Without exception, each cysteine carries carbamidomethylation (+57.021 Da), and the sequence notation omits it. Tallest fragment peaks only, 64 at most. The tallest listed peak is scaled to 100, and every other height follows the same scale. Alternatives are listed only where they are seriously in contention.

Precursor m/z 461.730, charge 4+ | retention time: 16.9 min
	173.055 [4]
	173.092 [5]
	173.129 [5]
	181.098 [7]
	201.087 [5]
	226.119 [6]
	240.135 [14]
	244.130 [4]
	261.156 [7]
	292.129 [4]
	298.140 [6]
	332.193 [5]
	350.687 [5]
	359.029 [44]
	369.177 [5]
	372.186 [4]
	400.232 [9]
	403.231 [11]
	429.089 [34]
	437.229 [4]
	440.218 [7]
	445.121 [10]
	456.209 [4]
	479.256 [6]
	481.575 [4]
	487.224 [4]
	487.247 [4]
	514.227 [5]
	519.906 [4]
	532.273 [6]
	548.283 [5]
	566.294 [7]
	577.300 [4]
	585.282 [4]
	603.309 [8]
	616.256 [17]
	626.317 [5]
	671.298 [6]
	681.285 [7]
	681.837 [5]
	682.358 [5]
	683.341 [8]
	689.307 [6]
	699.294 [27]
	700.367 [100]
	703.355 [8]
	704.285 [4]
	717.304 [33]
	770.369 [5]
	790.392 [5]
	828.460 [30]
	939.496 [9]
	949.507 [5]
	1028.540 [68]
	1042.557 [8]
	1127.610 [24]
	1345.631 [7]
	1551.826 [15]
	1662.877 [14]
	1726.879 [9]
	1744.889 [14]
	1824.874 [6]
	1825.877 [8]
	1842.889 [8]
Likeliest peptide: N(+0.98)GAKDETVAEKPAEAANK
How sure: probable
Modifications: deamidation on N1
Molecular formula: C76H126N22O31
Intensity explained: 57%
Marked peaks: {"y7+": 700.367, "y10+": 1028.540, "b7+": 717.304, "y8+": 828.460, "b7-H2O+": 699.294, "y11+": 1127.610, "b6+": 616.256, "y4+": 403.231, "y9-H2O+": 939.496, "y7-NH3+": 683.341, "y6+": 603.309, "y2+": 261.156, "int(PAEAA)": 440.218, "y9++": 479.256, "int(PAE)": 298.140, "y5+": 532.273, "a7+": 689.307, "y3+": 332.193, "int(PAEA)": 369.177, "y7-H2O+": 682.358, "int(AE)": 201.087, "y7++": 350.687, "int(AE-CO)": 173.092, "b4+": 372.186, "b2+": 173.055, "y2-NH3+": 244.130, "b5+": 487.224}

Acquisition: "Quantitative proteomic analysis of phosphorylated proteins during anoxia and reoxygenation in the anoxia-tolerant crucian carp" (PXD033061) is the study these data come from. The sample material stems from Carassius carassius. Sample conditions: material: brain; extract: phosphopeptides (TiO2 enrichment). Enzymatic digestion was performed using trypsin. MS instrument: Q Exactive.